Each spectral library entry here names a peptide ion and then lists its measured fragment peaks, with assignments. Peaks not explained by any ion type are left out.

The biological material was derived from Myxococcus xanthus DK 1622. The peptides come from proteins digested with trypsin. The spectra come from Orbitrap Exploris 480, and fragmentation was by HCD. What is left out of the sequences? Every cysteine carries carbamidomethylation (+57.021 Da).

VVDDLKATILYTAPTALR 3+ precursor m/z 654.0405
[279.174, 23.4] "y5++"
[314.694, 3.2] "y6++"
[460.290, 6.2] "y4"
[540.316, 3.2] "y5-NH3"
[542.287, 4.1] "b5"
[557.341, 100.0] "y5"
[628.379, 29.3] "y6"
[648.374, 3.2] "precursor-NH3+++"
[670.382, 3.4] "b6"
[729.427, 44.1] "y7"
[741.416, 3.5] "b7"
[824.460, 4.4] "b8-H2O"
[842.463, 11.3] "b8"
[872.488, 3.8] "y16-H2O++"
[874.483, 4.4] "y8-H2O"
[881.495, 3.5] "y16++"
[892.489, 31.9] "y8"
[937.540, 13.6] "b9-H2O"
[955.546, 20.0] "b9"
[1005.579, 7.9] "y9"
[1050.625, 3.4] "b10-H2O"
[1068.630, 18.8] "b10"
Confidence in the match: 0.99